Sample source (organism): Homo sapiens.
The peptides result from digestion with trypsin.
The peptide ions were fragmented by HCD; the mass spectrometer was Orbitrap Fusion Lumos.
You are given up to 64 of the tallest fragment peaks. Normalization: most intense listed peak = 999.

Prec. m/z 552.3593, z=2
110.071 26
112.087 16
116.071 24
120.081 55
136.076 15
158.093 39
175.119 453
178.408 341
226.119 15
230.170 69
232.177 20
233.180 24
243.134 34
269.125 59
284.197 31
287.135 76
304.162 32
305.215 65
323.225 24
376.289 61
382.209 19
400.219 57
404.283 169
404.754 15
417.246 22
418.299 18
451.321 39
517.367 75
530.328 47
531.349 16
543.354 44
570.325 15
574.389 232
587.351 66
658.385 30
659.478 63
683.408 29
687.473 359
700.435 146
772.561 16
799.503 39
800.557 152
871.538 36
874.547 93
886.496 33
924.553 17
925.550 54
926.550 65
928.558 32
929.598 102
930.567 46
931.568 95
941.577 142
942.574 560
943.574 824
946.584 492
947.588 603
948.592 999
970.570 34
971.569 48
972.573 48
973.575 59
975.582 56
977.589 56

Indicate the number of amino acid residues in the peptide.
Residue count: 7.

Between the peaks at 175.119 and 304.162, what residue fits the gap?
The difference is 129.043, which corresponds to glutamate (E), residue mass 129.043.

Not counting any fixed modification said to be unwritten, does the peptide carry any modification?
Yes, this peptide carries a TMTpro tag on the N-terminus.

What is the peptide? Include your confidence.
{"(+304.21)-VLGLLER": "99%"}

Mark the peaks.
R-17 immonium at 112.09, y1-17 at 158.09, y1 at 175.12, int(LGL) at 284.20, y2-17 at 287.14, y2 at 304.16, whole tag at 305.22, a1 at 376.29, y3-17 at 400.22, b1 at 404.28, y3 at 417.25, b2 at 517.37, y4 at 530.33, prec-18(2+) at 543.35, y5-17 at 570.33, b3 at 574.39, y5 at 587.35, a4 at 659.48, y6-17 at 683.41, b4 at 687.47, y6 at 700.44, a5 at 772.56, b5 at 800.56, b6 at 929.60